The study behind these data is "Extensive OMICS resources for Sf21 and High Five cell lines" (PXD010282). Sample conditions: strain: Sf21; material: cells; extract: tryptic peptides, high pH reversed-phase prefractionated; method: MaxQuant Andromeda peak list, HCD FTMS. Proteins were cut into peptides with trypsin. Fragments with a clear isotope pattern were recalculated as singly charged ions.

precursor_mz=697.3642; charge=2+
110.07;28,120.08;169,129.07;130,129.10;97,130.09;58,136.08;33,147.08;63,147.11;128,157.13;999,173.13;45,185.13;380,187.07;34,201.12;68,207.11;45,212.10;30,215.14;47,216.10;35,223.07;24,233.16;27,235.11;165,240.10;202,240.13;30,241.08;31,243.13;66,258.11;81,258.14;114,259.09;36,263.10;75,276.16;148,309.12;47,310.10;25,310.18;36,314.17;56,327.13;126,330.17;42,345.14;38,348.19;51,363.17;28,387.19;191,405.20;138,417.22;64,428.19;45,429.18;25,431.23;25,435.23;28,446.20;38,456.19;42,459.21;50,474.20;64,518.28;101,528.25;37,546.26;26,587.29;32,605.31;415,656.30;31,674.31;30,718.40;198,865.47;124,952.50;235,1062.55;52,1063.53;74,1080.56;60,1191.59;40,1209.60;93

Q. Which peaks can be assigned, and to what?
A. 147.11 [y_1] | 276.16 [y_2] | 405.20 [y_3] | 518.28 [y_4] | 605.31 [y_5] | 718.40 [y_6] | 865.47 [y_7] | 952.50 [y_8] | 1080.56 [y_9] | 1209.60 [y_10] | 185.13 [b_2] | 314.17 [b_3] | 129.10 [y_1-H2O] | 130.09 [y_1-NH3] | 258.14 [y_2-H2O] | 387.19 [y_3-H2O] | 1062.55 [y_9-H2O] | 1063.53 [y_9-NH3] | 1191.59 [y_10-H2O] | 157.13 [a_2] | 173.13 [int. IS-CO] | 201.12 [int. IS] | 207.11 [int. SF-CO] | 215.14 [int. IE-CO] | 216.10 [int. QS] | 235.11 [int. SF] | 240.10 [int. EQ-H2O] | 241.08 [int. EE-H2O] | 243.13 [int. IE] | 258.11 [int. EQ] | 259.09 [int. EE] | 327.13 [int. EQS-H2O] | 330.17 [int. SIE] | 345.14 [int. EQS] | 348.19 [int. SFI] | 363.17 [int. QSF] | 435.23 [int. SFIS] | 120.08 [immonium F]

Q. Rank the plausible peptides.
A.
1. AIEQSFISIEEK | 99%

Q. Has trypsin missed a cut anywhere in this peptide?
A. No missed sites.

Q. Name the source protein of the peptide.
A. 3-dehydrosphinganine reductase (LOC118281750, A0A9R0ESE2, Spodoptera frugiperda), residues 103 to 114; it is shared, with other genes numbering 1.

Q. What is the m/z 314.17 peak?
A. mz=314.17; ion=b_3; description=the first 3 residues (AIE), charge 1+